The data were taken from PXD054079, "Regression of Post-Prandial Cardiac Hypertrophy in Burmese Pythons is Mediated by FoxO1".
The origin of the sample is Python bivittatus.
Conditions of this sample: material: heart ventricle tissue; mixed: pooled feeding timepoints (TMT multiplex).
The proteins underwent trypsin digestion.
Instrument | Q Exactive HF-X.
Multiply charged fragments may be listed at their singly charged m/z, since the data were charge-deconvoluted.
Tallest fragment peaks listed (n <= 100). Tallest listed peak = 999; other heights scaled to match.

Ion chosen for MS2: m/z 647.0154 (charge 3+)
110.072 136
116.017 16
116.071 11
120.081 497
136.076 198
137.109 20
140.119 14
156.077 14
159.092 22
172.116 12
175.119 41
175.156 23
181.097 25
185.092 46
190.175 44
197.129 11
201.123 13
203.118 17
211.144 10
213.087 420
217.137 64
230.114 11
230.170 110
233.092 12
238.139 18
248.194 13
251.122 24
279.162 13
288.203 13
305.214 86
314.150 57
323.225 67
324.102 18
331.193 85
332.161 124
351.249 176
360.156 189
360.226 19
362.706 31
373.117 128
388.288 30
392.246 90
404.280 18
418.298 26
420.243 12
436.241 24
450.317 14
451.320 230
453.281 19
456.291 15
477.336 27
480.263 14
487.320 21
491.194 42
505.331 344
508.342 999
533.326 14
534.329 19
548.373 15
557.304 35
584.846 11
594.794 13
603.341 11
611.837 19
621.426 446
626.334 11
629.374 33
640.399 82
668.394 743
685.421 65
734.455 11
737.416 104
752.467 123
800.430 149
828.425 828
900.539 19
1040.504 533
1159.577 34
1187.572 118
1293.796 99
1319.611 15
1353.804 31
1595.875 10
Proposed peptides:
1) [+304.2071]-SLYC[+57.0215]PDFMIGK[+304.2071], probability 99%
Modified residues: a TMTpro tag on the N-terminus, carbamidomethylation on C4 and a TMTpro tag on K11
Chemical formula: C76[13C]14H141N15[15N]4O23S2
Matched intensity: 77%
Protein: Cytochrome b-c1 complex subunit 2, mitochondrial (LOC103062051, A0A9F5IWR1)
Protein's organism: Python bivittatus
Cleavage: one end was not made by the enzyme
Order not fixed by the main ion series: P5-D6
Explained peaks: y1 451.320 | y2 508.342 | y3 621.426 | y4 752.467 | b1 392.246 | b2 505.331 | b3 668.394 | b4 828.425 | b6 1040.504 | b7 1187.572 | y4-H2O 734.455 | b2-H2O 487.320 | a2 477.336 | a3 640.399 | a4 800.430 | a7 1159.577 | int PD-CO 185.092 | int PD 213.087 | int YC[+57.0215] 324.102 | int PDF 360.156 | int C[+57.0215]PD 373.117 | int PDFM 491.194 | imm(F) 120.081 | imm(Y) 136.076 | tag ion 305.214